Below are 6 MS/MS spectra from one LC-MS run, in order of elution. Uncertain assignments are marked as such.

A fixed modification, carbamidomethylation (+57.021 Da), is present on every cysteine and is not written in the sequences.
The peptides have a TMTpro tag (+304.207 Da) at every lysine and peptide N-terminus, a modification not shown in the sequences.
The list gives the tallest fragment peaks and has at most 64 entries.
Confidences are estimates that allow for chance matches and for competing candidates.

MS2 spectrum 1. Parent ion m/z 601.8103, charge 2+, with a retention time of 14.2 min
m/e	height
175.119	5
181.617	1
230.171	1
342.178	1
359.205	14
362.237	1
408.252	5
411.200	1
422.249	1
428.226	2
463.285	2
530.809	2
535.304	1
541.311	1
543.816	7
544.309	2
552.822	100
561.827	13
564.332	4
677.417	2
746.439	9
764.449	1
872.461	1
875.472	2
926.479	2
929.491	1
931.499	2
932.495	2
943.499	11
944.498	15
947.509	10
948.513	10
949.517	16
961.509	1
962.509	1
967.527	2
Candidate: GTTIS[+79.9663]PSR
Confidence in the match: 99%
Mods: phosphorylation on S5
Calculated mass: 1201.6029 Da
Precursor mass error: +2.6 ppm
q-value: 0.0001
Order not fixed by the main ion series: P6-S7
Peak assignments: y1 175.12 | y3-NH3 342.18 | y3 359.21 | b1 362.24 | y4-H3PO4 428.23 | b2 463.29 | y5-H3PO4 541.31 | parent-H3PO4 2+ 552.82 | b3 564.33 | b4 677.42 | b5-H3PO4 746.44

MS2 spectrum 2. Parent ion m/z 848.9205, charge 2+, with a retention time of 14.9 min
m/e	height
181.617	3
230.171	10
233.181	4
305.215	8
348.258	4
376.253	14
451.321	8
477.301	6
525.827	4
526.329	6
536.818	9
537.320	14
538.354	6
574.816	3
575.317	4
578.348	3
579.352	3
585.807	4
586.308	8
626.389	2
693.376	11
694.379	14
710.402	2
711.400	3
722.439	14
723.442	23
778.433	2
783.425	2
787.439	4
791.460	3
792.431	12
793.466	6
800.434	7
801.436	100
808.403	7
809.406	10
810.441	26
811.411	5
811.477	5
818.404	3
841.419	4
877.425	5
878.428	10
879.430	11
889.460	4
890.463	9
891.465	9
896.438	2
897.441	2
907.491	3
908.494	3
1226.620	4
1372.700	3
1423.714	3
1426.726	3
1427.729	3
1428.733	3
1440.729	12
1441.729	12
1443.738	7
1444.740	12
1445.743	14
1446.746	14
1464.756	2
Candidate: S[+79.9663]TTDDDVQK
Confidence in the match: 60%
Could also be: STT[+79.9663]DDDVQK 15%; ST[+79.9663]TDDDVQK 10%
The fragments leave the site open.
Peak assignments (top candidate): whole tag 305.22 | y1 451.32 | y4 793.47 | y5-NH3 891.47 | y5 908.49

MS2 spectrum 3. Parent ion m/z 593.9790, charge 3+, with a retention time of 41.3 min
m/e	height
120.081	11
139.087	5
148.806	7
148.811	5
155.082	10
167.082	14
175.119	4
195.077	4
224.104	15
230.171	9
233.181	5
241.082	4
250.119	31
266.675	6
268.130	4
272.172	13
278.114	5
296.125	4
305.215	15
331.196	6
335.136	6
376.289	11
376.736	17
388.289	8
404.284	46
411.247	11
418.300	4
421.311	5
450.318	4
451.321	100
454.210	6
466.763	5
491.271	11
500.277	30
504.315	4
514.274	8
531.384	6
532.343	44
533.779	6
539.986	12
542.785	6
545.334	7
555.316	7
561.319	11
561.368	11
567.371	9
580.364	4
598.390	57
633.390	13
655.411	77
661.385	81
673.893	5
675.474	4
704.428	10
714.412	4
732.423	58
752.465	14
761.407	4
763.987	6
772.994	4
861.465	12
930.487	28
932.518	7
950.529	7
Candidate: VQEAES[+79.9663]PGFK
Confidence in the match: 99%
Mods: phosphorylation on S6
Calculated mass: 1778.9101 Da
Precursor mass error: +2.8 ppm
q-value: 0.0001
Order not fixed by the main ion series: none
Peak assignments: imm(F) 120.08 | internal PG 155.08 | whole tag 305.22 | a1 376.29 | y4 2+ 376.74 | b1 404.28 | y5-H3PO4 2+ 411.25 | y1 451.32 | b2 532.34 | parent-H3PO4 3+ 561.32 | y2 598.39 | a3 633.39 | y3 655.41 | b3 661.39 | a4 704.43 | b4-H2O 714.41 | b4 732.42 | y4 752.47 | b5 861.47 | b6-H3PO4 930.49 | y6-H3PO4 950.53

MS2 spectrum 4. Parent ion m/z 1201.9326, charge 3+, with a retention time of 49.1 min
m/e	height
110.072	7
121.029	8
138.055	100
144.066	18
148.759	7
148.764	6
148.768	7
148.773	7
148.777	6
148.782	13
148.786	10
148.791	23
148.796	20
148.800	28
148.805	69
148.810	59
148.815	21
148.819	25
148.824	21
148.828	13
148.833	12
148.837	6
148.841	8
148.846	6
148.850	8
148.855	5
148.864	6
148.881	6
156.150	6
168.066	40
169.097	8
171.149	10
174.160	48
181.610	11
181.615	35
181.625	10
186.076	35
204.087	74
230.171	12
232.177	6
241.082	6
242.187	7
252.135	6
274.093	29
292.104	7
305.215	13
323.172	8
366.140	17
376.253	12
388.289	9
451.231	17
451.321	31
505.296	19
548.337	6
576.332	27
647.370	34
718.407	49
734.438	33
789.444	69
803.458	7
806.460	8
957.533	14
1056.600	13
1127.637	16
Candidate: AEAAAAPAVAPGPAQPGHVS[+79.9663]PTPATTS[+79.9663]PGEK
Confidence in the match: 55%
Could also be: AEAAAAPAVAPGPAQPGHVSPTPATT[+79.9663]S[+79.9663]PGEK 10%; AEAAAAPAVAPGPAQPGHVSPT[+79.9663]PATTS[+79.9663]PGEK 10%; AEAAAAPAVAPGPAQPGHVSPTPAT[+79.9663]TS[+79.9663]PGEK 5%
The fragments leave the site open.
Peak assignments (top candidate): imm(H) 110.07 | internal PGP 252.14 | whole tag 305.22 | internal APGP 323.17 | b1 376.25 | internal PGPAQ 451.23 | y1 451.32 | b2 505.30 | a3 548.34 | b3 576.33 | b4 647.37 | b5 718.41 | y4 734.44 | b6 789.44 | y5-H3PO4 803.46 | b8 957.53 | b9 1056.60 | b10 1127.64

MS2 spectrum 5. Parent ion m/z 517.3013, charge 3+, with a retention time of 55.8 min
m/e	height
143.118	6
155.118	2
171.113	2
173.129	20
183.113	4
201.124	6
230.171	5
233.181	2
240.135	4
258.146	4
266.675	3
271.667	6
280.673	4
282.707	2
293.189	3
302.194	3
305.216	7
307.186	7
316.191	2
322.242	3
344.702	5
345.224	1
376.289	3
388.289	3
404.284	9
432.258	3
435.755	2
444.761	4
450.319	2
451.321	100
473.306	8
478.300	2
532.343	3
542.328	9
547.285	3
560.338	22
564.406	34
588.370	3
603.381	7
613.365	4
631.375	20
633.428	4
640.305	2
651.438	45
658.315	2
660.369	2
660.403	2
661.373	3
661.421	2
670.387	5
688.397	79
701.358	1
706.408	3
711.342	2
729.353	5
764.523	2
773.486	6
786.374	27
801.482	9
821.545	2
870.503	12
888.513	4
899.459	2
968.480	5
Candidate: VS[+79.9663]SAGLSLK
Confidence in the match: 98%
Mods: phosphorylation on S2
Calculated mass: 1548.8774 Da
Precursor mass error: +3.0 ppm
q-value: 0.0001
Order not fixed by the main ion series: S2-S3
Peak assignments: internal GL-CO 143.12 | internal GL 171.11 | internal LS-CO 173.13 | internal LS-H2O 183.11 | internal LS 201.12 | internal GLS-H2O 240.14 | internal GLS 258.15 | y2 2+ 282.71 | whole tag 305.22 | a1 376.29 | b1 404.28 | y1 451.32 | b2-H3PO4 473.31 | b3-H3PO4 560.34 | y2 564.41 | b4-H3PO4 631.38 | y3-H2O 633.43 | b3-H2O 640.31 | y3 651.44 | b3 658.32 | b5-H3PO4 688.40 | a4 701.36 | b4-H2O 711.34 | b4 729.35 | y4 764.52 | b5 786.37 | b6-H3PO4 801.48 | y5 821.55 | b7-H3PO4 888.51 | b6 899.46 | b7-H2O 968.48

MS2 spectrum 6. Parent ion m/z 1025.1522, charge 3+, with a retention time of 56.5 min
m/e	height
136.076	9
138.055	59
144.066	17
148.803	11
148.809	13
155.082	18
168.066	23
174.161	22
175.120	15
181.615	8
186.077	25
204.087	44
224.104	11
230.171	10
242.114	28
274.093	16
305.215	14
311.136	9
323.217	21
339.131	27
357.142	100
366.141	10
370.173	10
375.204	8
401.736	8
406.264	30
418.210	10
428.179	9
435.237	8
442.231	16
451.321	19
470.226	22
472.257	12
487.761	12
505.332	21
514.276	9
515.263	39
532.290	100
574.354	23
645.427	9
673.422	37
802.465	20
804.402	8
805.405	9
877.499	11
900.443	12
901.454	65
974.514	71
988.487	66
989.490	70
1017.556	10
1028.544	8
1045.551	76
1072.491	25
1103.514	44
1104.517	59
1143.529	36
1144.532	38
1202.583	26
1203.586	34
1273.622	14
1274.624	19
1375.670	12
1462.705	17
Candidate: TVS[+79.9663]VEGDAPGSDLSTAVDSPGSQPPYR
Confidence in the match: 99%
Mods: phosphorylation on S3
Calculated mass: 3072.4250 Da
Precursor mass error: +3.2 ppm
Order not fixed by the main ion series: S3-E5, G6-D7, P9-T15, G21-Q23, P25-Y26
Peak assignments: imm(Y) 136.08 | internal PG 155.08 | y1 175.12 | internal PGS-H2O 224.10 | internal PGS 242.11 | whole tag 305.22 | internal PGSD 357.14 | internal VS[+79.9663]V 366.14 | internal PGSQ 370.17 | b1 406.26 | y3-NH3 418.21 | y3 435.24 | y8-H2O 2+ 442.23 | internal PGSDL 470.23 | b2 505.33 | y4-H2O 514.28 | y4-NH3 515.26 | y4 532.29 | b3-H3PO4 574.35 | b4-H3PO4 673.42 | b5-H3PO4 802.47 | y7 804.40 | b5 900.44 | y8 901.45 | b7-H3PO4 974.51 | y9 988.49 | y9 isotope 989.49 | b8-H3PO4 1045.55 | b7 1072.49 | y10 1103.51 | y10 isotope 1104.52 | b8 1143.53 | b8 isotope 1144.53 | y11 1202.58 | y11 isotope 1203.59 | y12 1273.62 | y12 isotope 1274.62

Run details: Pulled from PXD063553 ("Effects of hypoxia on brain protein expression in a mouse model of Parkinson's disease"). Species: Mus musculus. Conditions of this sample: strain: C57BL/6J; material: substantia nigra; extract: phosphopeptide enrichment (Fe-NTA); method: TMTpro multiplex, Orbitrap LC-MS/MS; mixed conditions: alpha-synuclein monomer or preformed fibril injection, normoxia (21% oxygen) or hypoxia (11% oxygen). The digestion used trypsin. Fragmentation: HCD.